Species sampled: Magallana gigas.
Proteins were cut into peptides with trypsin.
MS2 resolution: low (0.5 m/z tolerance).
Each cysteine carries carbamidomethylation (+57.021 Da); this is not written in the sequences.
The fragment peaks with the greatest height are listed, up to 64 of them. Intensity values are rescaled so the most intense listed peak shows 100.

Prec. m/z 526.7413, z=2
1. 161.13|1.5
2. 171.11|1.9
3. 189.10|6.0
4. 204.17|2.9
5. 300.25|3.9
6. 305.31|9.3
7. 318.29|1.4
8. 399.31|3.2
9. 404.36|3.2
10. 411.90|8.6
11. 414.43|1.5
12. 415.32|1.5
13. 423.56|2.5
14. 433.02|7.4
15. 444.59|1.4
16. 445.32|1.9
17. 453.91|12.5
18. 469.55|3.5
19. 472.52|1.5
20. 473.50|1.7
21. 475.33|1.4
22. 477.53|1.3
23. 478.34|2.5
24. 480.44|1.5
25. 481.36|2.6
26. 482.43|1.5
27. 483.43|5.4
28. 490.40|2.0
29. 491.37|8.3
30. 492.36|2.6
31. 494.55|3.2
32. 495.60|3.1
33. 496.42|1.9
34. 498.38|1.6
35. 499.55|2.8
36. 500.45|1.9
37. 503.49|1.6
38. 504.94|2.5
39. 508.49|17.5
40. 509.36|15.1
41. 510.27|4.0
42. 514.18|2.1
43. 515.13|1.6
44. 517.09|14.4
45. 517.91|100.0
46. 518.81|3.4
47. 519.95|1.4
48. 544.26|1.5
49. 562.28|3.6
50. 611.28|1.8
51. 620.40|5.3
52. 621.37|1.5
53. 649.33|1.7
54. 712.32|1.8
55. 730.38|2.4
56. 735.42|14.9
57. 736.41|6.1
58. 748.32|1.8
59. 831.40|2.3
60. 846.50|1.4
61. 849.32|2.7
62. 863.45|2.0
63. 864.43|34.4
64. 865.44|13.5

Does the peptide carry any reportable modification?
No, none to report.

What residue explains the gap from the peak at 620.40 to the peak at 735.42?
That is a gap of 115.02, so it matches aspartate (D) (residue mass 115.03).

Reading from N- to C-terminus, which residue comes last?
K (lysine).

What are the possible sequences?
STEDESVTGK
Confidence: 99%
Close rivals: nothing close

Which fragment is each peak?
204.17 (y2), 305.31 (y3), 404.36 (y4), 491.37 (y5), 620.40 (y6), 735.42 (y7), 864.43 (y8), 483.43 (y9++), 189.10 (b2), 562.28 (b5), 849.32 (b8), 300.25 (b3-H2O), 730.38 (b7-H2O), 831.40 (b8-H2O), 517.91 (precursor-H2O++), 492.36 (y5 M+1), 621.37 (y6 M+1), 736.41 (y7 M+1), 865.44 (y8 M+1)

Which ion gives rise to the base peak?
What appears at m/z 517.91 is precursor-H2O++, namely the whole peptide after loss of water.